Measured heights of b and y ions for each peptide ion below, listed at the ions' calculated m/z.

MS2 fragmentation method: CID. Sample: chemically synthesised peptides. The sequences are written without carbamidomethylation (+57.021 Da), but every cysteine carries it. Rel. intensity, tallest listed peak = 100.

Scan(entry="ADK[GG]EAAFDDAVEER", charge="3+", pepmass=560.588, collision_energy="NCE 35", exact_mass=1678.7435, mz=[1148.4855, 980.4319, 962.4214, 847.3945, 833.3635, 753.3232, 747.3470, 718.3366, 700.3260, 688.8019, 629.2889, 626.2780, 624.2806, 603.3097, 574.7463, 539.2278, 532.2725, 526.2382, 490.7196, 481.7143, 433.2041, 429.2092, 424.2009, 417.1854, 359.6719, 350.6667, 304.1616, 302.1585, 266.6399, 187.0713, 175.1190], int=[4, 5, 4, 16, 24, 6, 12, 30, 47, 11, 19, 4, 47, 23, 29, 33, 86, 16, 48, 36, 100, 9, 28, 13, 11, 6, 17, 7, 5, 2, 3], ion=["b10", "y8", "b8", "b7", "y7", "b13 2+", "y12 2+", "y6", "b6", "b12 2+", "b5", "y11 2+", "b11 2+", "y5", "b10 2+", "b9 2+", "y4", "y9 2+", "y8 2+", "b8 2+", "y3", "b3", "b7 2+", "y7 2+", "y6 2+", "b6 2+", "y2", "y5 2+", "y4 2+", "b2", "y1"])

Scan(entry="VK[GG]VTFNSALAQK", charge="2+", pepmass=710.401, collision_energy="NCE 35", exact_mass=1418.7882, mz=[1273.6899, 1145.6313, 1078.5891, 1074.5942, 979.5208, 961.5101, 890.4730, 878.4730, 803.4410, 731.4046, 689.3981, 660.8671, 637.3486, 617.3617, 573.3193, 542.3297, 539.7982, 537.8007, 530.3297, 490.2640, 481.2587, 459.2926, 441.2820, 346.2085, 342.2136, 275.1714], int=[8, 9, 100, 13, 72, 9, 3, 23, 4, 15, 11, 20, 4, 13, 2, 7, 1, 3, 6, 1, 1, 8, 29, 12, 27, 3], ion=["b11", "b10", "y10", "b9", "y9", "b8", "b7", "y8", "b6", "y7", "b5", "y11 2+", "b11 2+", "y6", "b10 2+", "b4", "y10 2+", "b9 2+", "y5", "y9 2+", "b8 2+", "y4", "b3", "y3", "b2", "y2"])

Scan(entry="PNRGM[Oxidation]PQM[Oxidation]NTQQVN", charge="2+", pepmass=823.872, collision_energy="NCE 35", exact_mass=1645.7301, mz=[1415.6155, 1287.5569, 1159.4983, 1075.4836, 1058.4506, 944.4077, 850.3723, 797.3723, 757.8456, 718.3245, 708.3113, 703.3369, 669.3137, 644.2820, 589.2940, 572.2609, 368.2041, 360.1878], int=[1, 12, 6, 19, 8, 5, 1, 8, 100, 3, 26, 3, 2, 4, 1, 30, 2, 3], ion=["b12", "b11", "b10", "y9", "b9", "b8", "y7", "b7", "b13 2+", "y12 2+", "b12 2+", "y6", "b6", "b11 2+", "y5", "b5", "b3", "y3"])

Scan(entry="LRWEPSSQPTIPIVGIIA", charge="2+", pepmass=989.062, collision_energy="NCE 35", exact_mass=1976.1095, mz=[1707.9316, 1661.9010, 1604.8795, 1505.8110, 1392.8097, 1295.7570, 1182.5902, 1121.6929, 944.5382, 896.5815, 887.9962, 856.4312, 831.4541, 802.9434, 795.5339, 769.3992, 753.4092, 682.4498, 648.3408, 585.3970, 472.3130, 373.2445], int=[1, 2, 8, 9, 15, 95, 3, 2, 43, 1, 100, 6, 35, 6, 4, 3, 4, 49, 2, 11, 4, 1], ion=["y16", "b15", "b14", "b13", "y14", "y13", "b10", "y11", "b17 2+", "y9", "b16 2+", "b7", "b15 2+", "b14 2+", "y8", "b6", "b13 2+", "y7", "b11 2+", "y6", "y5", "y4"])

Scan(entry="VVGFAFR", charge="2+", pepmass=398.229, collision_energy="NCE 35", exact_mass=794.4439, mz=[696.3828, 597.3143, 540.2929, 393.2245, 322.1874, 256.1656, 199.1441], int=[2, 100, 2, 5, 1, 2, 34], ion=["y6", "y5", "y4", "y3", "y2", "b3", "b2"])

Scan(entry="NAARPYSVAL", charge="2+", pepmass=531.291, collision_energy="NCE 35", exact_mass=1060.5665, mz=[930.4792, 876.4938, 859.4421, 805.4567, 760.3737, 673.3416, 649.3555, 510.2783, 474.2691, 465.7432, 438.7505, 430.2247, 413.2256, 389.2395, 203.1390], int=[8, 5, 23, 2, 3, 13, 4, 5, 2, 100, 2, 20, 19, 1, 7], ion=["b9", "y8", "b8", "y7", "b7", "b6", "y6", "b5", "y9 2+", "b9 2+", "y8 2+", "b8 2+", "b4", "y4", "y2"])

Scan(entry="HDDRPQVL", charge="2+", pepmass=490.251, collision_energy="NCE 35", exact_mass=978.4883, mz=[848.4009, 842.4366, 749.3325, 727.4097, 612.3828, 524.2212, 456.2816, 424.7041, 375.1699, 368.1201, 359.2289, 253.0931, 231.1703], int=[4, 44, 8, 37, 13, 11, 9, 100, 41, 9, 3, 23, 3], ion=["b7", "y7", "b6", "y6", "y5", "b4", "y4", "b7 2+", "b6 2+", "b3", "y3", "b2", "y2"])

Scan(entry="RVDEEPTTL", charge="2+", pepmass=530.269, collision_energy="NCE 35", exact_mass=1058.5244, mz=[928.4371, 827.3893, 726.3417, 629.2889, 560.2926, 500.2463, 464.7222, 431.2500, 233.1496], int=[45, 64, 2, 100, 6, 11, 51, 87, 34], ion=["b8", "b7", "b6", "b5", "y5", "b4", "b8 2+", "y4", "y2"])

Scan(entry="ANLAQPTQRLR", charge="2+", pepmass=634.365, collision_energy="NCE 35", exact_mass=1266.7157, mz=[1093.6113, 980.5272, 969.5588, 898.5217, 824.4261, 770.4631, 598.8466, 595.3198, 572.3627, 547.3093, 541.8251, 498.2671, 490.7672, 485.2831, 449.7645, 444.3041, 385.7352, 370.2085, 299.1714, 288.2030, 186.0873], int=[66, 28, 22, 19, 6, 100, 25, 16, 12, 6, 69, 25, 3, 31, 9, 9, 25, 47, 81, 16, 19], ion=["b10", "b9", "y8", "y7", "b8", "y6", "y10 2+", "b6", "y4", "b10 2+", "y9 2+", "b5", "b9 2+", "y8 2+", "y7 2+", "y3", "y6 2+", "b4", "b3", "y2", "b2"])